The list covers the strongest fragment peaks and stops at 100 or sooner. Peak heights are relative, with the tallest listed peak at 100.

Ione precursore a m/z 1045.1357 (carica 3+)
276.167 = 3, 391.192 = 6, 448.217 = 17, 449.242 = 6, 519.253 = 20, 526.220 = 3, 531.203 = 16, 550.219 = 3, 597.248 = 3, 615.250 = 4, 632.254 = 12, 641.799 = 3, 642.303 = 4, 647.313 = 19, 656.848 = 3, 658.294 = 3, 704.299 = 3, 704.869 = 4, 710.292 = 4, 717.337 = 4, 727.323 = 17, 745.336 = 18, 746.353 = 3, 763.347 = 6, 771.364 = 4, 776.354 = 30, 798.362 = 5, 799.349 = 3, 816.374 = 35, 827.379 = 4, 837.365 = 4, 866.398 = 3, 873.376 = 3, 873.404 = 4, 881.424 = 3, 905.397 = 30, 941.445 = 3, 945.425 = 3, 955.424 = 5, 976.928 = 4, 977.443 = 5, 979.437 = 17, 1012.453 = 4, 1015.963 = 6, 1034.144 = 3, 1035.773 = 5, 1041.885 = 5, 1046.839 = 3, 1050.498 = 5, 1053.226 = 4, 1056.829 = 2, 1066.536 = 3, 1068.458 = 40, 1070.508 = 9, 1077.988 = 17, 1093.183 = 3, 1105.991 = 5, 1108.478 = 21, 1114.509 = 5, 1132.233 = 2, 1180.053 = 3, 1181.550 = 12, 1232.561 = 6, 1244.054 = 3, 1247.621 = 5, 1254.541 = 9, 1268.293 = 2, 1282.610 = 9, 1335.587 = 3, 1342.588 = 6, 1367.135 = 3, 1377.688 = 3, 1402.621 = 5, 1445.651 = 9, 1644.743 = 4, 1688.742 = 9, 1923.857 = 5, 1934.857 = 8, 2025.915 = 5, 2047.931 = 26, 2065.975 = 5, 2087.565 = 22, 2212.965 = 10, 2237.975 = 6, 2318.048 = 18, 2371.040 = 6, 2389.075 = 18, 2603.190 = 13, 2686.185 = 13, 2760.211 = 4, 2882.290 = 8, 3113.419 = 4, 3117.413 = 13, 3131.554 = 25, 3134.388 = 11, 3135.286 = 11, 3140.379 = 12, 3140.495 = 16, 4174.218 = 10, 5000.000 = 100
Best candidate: SENAETIAYEFFSQAYTLYEEQAGDTR
Probability correct: 99%
Alternative assignments: -
Molecular formula: C138H197N33O51
Precursor error: +0.5 ppm
Backbone bonds with an ion: 19 of 26
Observed mass: 3132.385 Da
Order not fixed by the main ion series: S1-E5, Q14-A15, T26-R27
Fragment assignments:
m/z 276.167: y2
m/z 391.192: y3
m/z 448.217: y4
m/z 519.253: y5
m/z 647.313: y6
m/z 776.354: y7
m/z 905.397: y8
m/z 1068.458: y9
m/z 1181.550: y10
m/z 1282.610: y11
m/z 641.799: y11++
m/z 1445.651: y12
m/z 1644.743: y14
m/z 866.398: y15++
m/z 2025.915: y17
m/z 1077.988: y18++
m/z 2318.048: y19
m/z 2389.075: y20
m/z 2603.190: y22
m/z 531.203: b5
m/z 632.254: b6
m/z 745.336: b7
m/z 816.374: b8
m/z 979.437: b9
m/z 1108.478: b10
m/z 1402.621: b12
m/z 1688.742: b15
m/z 2686.185: b23
m/z 526.220: y9-NH3++
m/z 2371.040: y20-H2O
m/z 727.323: b7-H2O
m/z 798.362: b8-H2O
m/z 799.349: b8-NH3
m/z 1934.857: b17-H2O
m/z 2047.931: b18-H2O
m/z 717.337: a7
m/z 449.242: internal TIAY
m/z 550.219: internal YEEQ
m/z 642.303: y11++ M+1

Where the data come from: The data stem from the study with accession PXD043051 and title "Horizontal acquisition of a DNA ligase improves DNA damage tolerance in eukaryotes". Species sampled: Adineta vaga. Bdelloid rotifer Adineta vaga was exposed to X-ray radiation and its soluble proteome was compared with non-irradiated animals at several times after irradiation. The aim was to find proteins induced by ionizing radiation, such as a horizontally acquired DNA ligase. Conditions of this sample: material: whole animal soluble protein extract. The peptides come from proteins digested with trypsin. The instrument was timsTOF Pro.